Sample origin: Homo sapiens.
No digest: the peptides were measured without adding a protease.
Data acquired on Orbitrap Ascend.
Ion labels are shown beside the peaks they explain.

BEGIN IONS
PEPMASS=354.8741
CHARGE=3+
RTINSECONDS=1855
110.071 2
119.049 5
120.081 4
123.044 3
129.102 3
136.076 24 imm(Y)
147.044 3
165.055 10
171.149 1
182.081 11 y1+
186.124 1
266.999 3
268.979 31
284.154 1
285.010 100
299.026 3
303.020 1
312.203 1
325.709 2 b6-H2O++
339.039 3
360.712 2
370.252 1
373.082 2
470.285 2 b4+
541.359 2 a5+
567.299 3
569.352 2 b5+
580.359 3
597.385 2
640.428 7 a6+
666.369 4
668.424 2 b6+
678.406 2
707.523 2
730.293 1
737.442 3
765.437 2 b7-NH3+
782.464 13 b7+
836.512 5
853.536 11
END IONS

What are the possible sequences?
GQKRVVNVY (confidence 0.99)